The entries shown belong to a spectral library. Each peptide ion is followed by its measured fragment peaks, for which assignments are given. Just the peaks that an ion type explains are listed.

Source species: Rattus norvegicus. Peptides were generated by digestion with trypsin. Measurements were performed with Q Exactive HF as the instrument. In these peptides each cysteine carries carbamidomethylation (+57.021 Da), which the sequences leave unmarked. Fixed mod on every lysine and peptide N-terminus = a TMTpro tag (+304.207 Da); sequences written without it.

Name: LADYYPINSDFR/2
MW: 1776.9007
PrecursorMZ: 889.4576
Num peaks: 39
120.081 82 immonium F
136.076 113 immonium Y
158.092 42 y1-NH3
175.119 169 y1
183.149 47 int PI-CO
202.082 24 int NS
211.144 32 int PI
305.161 77 y2-NH3
305.215 131 intact tag
322.188 999 y2
325.187 57 int PIN
390.304 130 a1
412.219 21 int PINS
418.299 245 b1
420.188 23 y3-NH3
437.214 23 y3
489.336 85 b2
524.246 37 y4
527.247 79 int PINSD
604.363 374 b3
621.263 63 y5-NH3
638.290 51 y5
674.315 24 int PINSDF
739.433 64 a4
767.427 317 b4
831.399 120 y7-NH3
848.427 314 y7
902.495 126 a5
930.490 395 b5
1011.490 136 y8
1027.544 25 b6
1140.627 37 b7
1156.537 34 y9-H2O
1174.553 886 y9
1272.556 38 y10-NH3
1289.582 133 y10
1360.618 276 y11
1456.729 74 b10
1777.908 978 precursor
Conf.: very high, 99%

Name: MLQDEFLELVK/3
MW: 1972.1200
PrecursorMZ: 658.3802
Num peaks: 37
120.081 606 immonium F
215.139 52 int LE-CO
217.082 19 int DE-CO
227.066 17 int DE-H2O
233.165 43 int FL-CO
243.134 91 int LE
244.093 32 int QD
245.077 108 int DE
261.160 36 int FL
305.214 44 intact tag
356.218 10 int LEL
357.176 21 int LQD
373.135 18 int QDE
390.202 25 int EFL
392.145 19 int DEF
408.261 12 a1
436.255 149 b1
451.320 612 y1
521.346 11 a2
549.339 208 b2
550.388 509 y2
649.403 12 a3
663.472 218 y3
677.397 300 b3
774.503 39 y4-H2O
775.396 11 b4-NH3
792.424 399 b4
792.515 149 y4
893.471 71 a5
904.440 11 b5-NH3
905.599 35 y5
921.467 999 b5
1040.541 78 a6
1050.525 20 b6-H2O
1068.536 563 b6
1181.619 53 b7
1310.663 85 b8
Conf.: very high, 99%

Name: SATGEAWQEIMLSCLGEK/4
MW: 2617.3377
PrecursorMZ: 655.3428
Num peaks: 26
159.092 563 immonium W
187.071 87 int GE
258.109 152 int QE
305.215 118 intact tag
315.145 79 int WQ
392.247 70 b1
444.189 57 int WQE
451.321 706 y1
463.284 78 b2
562.352 96 y2-H2O
564.332 103 b3
580.360 178 y2
619.377 53 y3-H2O
620.355 350 y3-NH3
637.385 783 y3
733.442 379 y4-NH3
750.397 472 b5
750.469 145 y4
821.433 999 b6
910.501 93 y5
979.518 166 y6-H2O
997.531 156 y6
1007.513 456 b7
1135.571 108 b8
1264.615 506 b9
1377.699 102 b10
Conf.: very high, 99%

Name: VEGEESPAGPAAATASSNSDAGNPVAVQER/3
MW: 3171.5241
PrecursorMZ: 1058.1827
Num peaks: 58
141.102 63 int PA-CO
155.082 46 int GP
169.097 103 int PA
175.119 134 y1
226.119 177 int PAG
240.134 99 int PAA
244.129 46 int AAT
297.156 65 int AGPA
304.162 87 y2
311.172 53 int NPV
368.193 50 int GNPV
394.209 143 int PAGPA
404.283 137 b1
412.219 81 int PAAAT
432.220 432 y3
465.246 78 int PAGPAA
531.289 257 y4
533.325 120 b2
590.347 43 b3
602.326 446 y5
719.390 212 b4
781.420 44 y7-NH3
798.447 930 y7
848.432 477 b5
907.469 63 a6
912.490 138 y8
917.454 438 b6-H2O
935.464 999 b6
969.512 376 y9
1014.506 74 b7-H2O
1040.549 368 y10
1075.560 80 a8
1085.543 97 b8-H2O
1103.554 736 b8
1142.565 130 b9-H2O
1155.576 205 y11
1160.576 856 b9
1242.608 264 y12
1257.629 210 b10
1300.674 55 a11
1310.655 121 b11-H2O
1328.666 460 b11
1356.651 233 y13
1381.691 60 b12-H2O
1399.703 398 b12
1443.683 277 y14
1470.741 231 b13
1513.691 72 y15-NH3
1530.715 458 y15
1553.776 64 b14-H2O
1571.788 99 b14
1584.727 45 y16-NH3
1601.752 220 y16
1624.815 69 b15-H2O
1642.824 74 b15
1702.799 189 y17
1755.816 49 y18-H2O
1773.836 125 y18
Conf.: very high, 99%